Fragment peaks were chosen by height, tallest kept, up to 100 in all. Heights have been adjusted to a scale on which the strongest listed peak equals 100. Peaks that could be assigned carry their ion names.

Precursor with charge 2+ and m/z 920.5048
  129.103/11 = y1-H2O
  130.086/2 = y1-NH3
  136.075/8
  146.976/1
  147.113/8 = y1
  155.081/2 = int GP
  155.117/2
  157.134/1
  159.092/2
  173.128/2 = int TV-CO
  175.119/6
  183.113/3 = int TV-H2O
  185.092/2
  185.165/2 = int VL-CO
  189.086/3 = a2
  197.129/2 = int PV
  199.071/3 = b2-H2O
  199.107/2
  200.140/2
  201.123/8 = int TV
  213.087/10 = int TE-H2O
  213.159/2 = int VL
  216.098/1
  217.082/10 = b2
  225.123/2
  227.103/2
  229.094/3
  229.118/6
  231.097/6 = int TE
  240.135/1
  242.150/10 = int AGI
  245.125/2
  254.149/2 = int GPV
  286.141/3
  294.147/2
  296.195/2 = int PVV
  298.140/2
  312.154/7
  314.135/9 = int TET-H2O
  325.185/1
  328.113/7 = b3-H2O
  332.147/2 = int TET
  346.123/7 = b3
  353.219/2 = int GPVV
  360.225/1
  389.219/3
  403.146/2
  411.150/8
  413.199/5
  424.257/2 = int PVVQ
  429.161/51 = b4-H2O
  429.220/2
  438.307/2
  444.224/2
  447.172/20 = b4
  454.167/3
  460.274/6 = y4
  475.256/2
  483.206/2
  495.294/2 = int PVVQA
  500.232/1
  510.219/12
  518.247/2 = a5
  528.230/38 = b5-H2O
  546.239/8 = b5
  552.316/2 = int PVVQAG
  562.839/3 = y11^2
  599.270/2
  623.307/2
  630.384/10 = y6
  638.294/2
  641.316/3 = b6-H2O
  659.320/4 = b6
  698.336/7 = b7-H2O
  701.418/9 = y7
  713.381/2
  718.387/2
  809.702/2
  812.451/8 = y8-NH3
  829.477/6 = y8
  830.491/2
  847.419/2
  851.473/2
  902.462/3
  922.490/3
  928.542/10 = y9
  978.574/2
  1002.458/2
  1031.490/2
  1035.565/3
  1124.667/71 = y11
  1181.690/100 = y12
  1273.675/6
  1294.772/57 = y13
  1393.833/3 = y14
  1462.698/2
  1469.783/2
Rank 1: DTETVLGPVVQAGIEALK
Conf.: 99%
Modifications: none; Molecular formula: C81H138N20O28; Monoisotopic mass: 1838.9989 Da; Precursor error: -2.1 ppm; Share of listed intensity explained: 79%; Backbone bonds with an ion: 12 of 17; Protein: Protein transport protein Sec24C (NEMVEDRAFT_v1g103120, A7S3D9); Protein positions: 453-470; Order taken from the database: D1-T2, P8-V9, G13-I14, E15-L17

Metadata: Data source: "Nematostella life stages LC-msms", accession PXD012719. The sample under study is from Nematostella vectensis. The peptides come from proteins digested with trypsin. These spectra were measured on Q Exactive. Fragment m/z values are singly charged equivalents where a charge could be assigned, and as recorded otherwise.